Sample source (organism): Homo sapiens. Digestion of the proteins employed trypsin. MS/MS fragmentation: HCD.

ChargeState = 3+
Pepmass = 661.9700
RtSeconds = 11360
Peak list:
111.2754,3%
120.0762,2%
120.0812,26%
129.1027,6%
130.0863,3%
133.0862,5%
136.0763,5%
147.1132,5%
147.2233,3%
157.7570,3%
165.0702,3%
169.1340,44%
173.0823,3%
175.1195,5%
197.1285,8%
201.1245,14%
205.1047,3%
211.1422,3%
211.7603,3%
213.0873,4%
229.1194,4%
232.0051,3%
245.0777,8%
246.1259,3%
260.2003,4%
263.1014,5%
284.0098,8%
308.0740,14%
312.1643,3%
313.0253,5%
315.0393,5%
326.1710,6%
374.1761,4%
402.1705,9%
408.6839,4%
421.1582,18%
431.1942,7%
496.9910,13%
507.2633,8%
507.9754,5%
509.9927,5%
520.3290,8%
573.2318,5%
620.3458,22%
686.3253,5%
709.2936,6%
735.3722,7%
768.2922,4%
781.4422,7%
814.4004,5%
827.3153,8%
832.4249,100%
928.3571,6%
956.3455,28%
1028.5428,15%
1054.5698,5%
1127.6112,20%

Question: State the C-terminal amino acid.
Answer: K = lysine.

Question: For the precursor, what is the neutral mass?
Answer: Subtract 1.00728 from the m/z and multiply the result by 3: 1982.888 Da.

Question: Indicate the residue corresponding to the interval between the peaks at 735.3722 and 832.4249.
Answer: With a residue mass of 97.0528, proline (P) matches the gap of 97.0527.

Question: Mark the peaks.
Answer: y1 +K (147.11) | y2 +L (260.20) | y4 +C[+57.0215]S (507.26) | y5 +L (620.35) | y6 +D (735.37) | y7 +P (832.42) | y9 +PV (1028.54) | b2 +M[+15.9949]C[+57.0215] (308.07) | b3 +I (421.16) | b7 (827.32) | b8 +E (956.35) | y1-H2O (129.10) | y1-NH3 (130.09) | a8 (928.36) | int. PV-CO (169.13) | int. PV (197.13) | int. IS (201.12) | int. PD (213.09) | int. DL (229.12) | int. DE (245.08) | int. FD (263.10) | int. EPV (326.17) | int. PDLC[+57.0215]S (573.23) | immonium F (120.08)

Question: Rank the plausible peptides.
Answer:
1) M[+15.9949]C[+57.0215]ISGFDEPVPDLC[+57.0215]SLK 99%